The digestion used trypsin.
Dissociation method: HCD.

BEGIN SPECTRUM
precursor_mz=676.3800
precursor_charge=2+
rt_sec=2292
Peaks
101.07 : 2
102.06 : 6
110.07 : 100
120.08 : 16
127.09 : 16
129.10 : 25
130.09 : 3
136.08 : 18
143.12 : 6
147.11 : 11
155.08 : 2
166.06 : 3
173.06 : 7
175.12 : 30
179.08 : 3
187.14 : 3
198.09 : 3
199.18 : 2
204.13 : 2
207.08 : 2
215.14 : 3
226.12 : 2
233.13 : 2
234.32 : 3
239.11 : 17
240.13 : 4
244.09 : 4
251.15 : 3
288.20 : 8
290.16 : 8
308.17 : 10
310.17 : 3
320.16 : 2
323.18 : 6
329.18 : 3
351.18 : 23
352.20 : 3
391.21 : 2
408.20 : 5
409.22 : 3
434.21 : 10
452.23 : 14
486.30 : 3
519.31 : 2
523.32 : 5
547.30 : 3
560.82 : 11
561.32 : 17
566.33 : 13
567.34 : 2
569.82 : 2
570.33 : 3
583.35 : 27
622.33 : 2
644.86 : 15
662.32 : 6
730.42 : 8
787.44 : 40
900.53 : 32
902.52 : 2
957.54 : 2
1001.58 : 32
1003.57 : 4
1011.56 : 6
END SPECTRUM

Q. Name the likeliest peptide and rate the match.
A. (carb)-GIHTLGFPPTIR
How sure: firm, 99%
Other contenders: none

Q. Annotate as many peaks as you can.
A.
mz,ion
175.12,y(1)+
288.20,y(2)+
486.30,y(4)+
583.35,y(5)+
730.42,y(6)+
787.44,y(7)+
900.53,y(8)+
1001.58,y(9)+
569.82,y(10)++
351.18,b(3)+
452.23,b(4)+
622.33,b(6)+
566.33,y(5)-NH3+
560.82,y(10)-H2O++
434.21,b(4)-H2O+
547.30,b(5)-H2O+
323.18,a(3)+
187.14,internal TL-CO
215.14,internal TL
239.11,internal HT
251.15,internal IH
352.20,internal IHT
409.22,internal HTLG
110.07,immonium H
120.08,immonium F

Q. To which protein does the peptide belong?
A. Stromelysin-2 (MMP10, P09238), residues 374 to 385.

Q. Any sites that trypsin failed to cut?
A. Zero.